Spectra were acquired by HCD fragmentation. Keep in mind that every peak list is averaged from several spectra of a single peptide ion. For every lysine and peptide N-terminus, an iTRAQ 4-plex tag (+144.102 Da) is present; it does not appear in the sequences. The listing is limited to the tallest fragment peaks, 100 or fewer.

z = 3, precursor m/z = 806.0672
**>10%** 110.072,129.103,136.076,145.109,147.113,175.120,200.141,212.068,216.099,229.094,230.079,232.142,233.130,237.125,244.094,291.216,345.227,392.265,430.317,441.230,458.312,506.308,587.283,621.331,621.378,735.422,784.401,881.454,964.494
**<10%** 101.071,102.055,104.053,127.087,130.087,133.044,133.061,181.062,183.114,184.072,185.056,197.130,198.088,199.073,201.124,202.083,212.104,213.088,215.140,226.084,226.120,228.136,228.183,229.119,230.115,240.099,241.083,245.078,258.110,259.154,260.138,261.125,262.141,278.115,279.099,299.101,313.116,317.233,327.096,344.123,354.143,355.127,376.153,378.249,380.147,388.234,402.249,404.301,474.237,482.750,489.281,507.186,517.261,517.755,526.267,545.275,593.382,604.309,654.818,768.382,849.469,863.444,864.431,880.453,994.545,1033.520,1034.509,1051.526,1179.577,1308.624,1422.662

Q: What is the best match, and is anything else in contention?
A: SIIYNNDSQENIPYDNTK (firm, 99%)

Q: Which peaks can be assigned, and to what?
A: {"y6": 881.454, "y1": 291.216, "b3": 458.312, "immonium Y": 136.076, "b2": 345.227, "y3": 506.308, "y4": 621.331, "tag ion": 145.109, "y5": 784.401, "y2": 392.265, "b7": 964.494, "b5": 735.422, "b4": 621.378, "y6²⁺": 441.230, "NN internal": 229.094, "ND internal": 230.079, "PY-CO internal": 233.130, "SQ internal": 216.099, "b1": 232.142, "EN internal": 244.094, "NI-CO internal": 200.141, "a3": 430.317, "EN-H2O internal": 226.084, "y6-NH3": 864.431, "immonium E": 102.055, "b6": 849.469, "immonium Q": 101.071, "NI internal": 228.136, "b8": 1051.526, "NND internal": 344.123, "y6-H2O": 863.444, "ND-CO internal": 202.083, "QE internal": 258.110, "QE-CO internal": 230.115, "PYD internal": 376.153, "YN internal": 278.115, "PY internal": 261.125, "SQ-H2O internal": 198.088, "a2": 317.233, "b11": 1422.662, "b8-H2O": 1033.520, "y7": 994.545, "QE-H2O internal": 240.099, "y3-NH3": 489.281, "YNND internal": 507.186, "b8-NH3": 1034.509, "YD internal": 279.099, "a4": 593.382, "b10": 1308.624, "y4-NH3": 604.309, "b9": 1179.577}